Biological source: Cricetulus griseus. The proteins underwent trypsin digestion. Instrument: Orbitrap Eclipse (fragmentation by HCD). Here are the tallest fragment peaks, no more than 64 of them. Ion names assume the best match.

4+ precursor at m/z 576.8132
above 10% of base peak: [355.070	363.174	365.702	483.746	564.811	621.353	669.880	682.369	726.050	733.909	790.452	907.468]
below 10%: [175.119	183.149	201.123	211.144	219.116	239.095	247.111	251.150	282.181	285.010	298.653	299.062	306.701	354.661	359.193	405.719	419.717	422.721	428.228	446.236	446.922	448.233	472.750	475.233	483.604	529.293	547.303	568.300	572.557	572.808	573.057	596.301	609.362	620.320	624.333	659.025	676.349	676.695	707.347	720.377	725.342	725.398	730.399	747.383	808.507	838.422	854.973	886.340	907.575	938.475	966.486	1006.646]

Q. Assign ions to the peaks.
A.
  175.119 y1 +R
  446.236 y4 +PSS
  730.399 y6 +QR
  365.702 y6^2
  472.750 y8^2 +VD
  529.293 y9^2 +I
  564.811 y10^2 +A
  621.353 y11^2 +L
  669.880 y12^2 +P
  446.922 y12^3
  733.909 y13^2 +Q
  790.452 y14^2 +L
  854.973 y15^2 +E
  682.369 y19^3
  726.050 y20^3 +M
  596.301 b6
  298.653 b6^2
  725.342 b7 +E
  363.174 b7^2
  838.422 b8 +L
  419.717 b8^2
  966.486 b9 +Q
  483.746 b9^2
  624.333 b12^2 +PLA
  568.300 b16^3
  428.228 y4-18
  725.398 y13-17^2
  354.661 b7-17^2
  475.233 b9-17^2
  572.557 prec-17^4
  183.149 internal PL-28
  211.144 internal PL
  282.181 internal PLA
  609.362 internal PLAIVD
  572.808 prec-17^4+i
  573.057 prec-17^4+2i

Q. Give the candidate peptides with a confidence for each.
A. KMAAGHELQPLAIVDQRPSSR - 0.99

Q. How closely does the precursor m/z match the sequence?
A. The calculated m/z is 576.8115, so the error is +3.0 ppm.

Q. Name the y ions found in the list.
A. y1, y4, y6, y8, y9, y10, y11, y12, y13, y14, y15, y19 and y20.

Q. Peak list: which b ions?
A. b6, b7, b8, b9, b12 and b16.